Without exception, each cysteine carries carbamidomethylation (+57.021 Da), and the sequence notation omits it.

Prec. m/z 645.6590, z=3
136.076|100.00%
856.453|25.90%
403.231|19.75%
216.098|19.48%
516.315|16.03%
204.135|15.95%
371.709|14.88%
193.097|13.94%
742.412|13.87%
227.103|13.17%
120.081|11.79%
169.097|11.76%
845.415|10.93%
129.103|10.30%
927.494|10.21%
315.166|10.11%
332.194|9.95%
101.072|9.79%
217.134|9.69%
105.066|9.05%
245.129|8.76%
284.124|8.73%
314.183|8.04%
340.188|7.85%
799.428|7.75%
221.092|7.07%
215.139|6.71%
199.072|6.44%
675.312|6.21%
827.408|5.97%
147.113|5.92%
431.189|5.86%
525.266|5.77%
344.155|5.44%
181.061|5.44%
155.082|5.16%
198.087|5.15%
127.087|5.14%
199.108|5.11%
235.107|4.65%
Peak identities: imm(Y) (136.076), y9 (856.453), y4 (403.231), b2 (216.098), y5 (516.315), y2 (204.135), y7++ (371.709), int(GY-CO) (193.097), y7 (742.412), int(PE) (227.103), imm(F) (120.081), b8 (845.415), y1-H2O (129.103), y10 (927.494), y3-NH3 (315.166), y3 (332.194), imm(Q) (101.072), int(PF-CO) (217.134), int(PF) (245.129), int(GPE) (284.124), y3-H2O (314.183), int(PEL) (340.188), y8 (799.428), int(GY) (221.092), b2-NH3 (199.072), b6 (675.312), b8-H2O (827.408), y1 (147.113), b4 (431.189), b3 (344.155), int(GP) (155.082), b2-H2O (198.087), int(GP-CO) (127.087), int(PE-CO) (199.108), int(YA) (235.107)
Peptide call: SQQSPFLGYAGGPELAQGK, 0.99
Mods: none
Formula: C86H131N23O28
Taxon: Homo sapiens
Measured neutral mass: 1933.955 Da
Order taken from the database: S1-Q2, P5-F6, L7-G8, P13-E14

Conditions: Taxon: Homo sapiens. The sample: material: primary macrophages; treatment: influenza A virus infection (H3N2 Udorn); time: 6 h; extract: phosphopeptide enrichment (iron affinity); method: Q Exactive positive DDA top10 HCD, 110 min gradient. Fragmentation: HCD.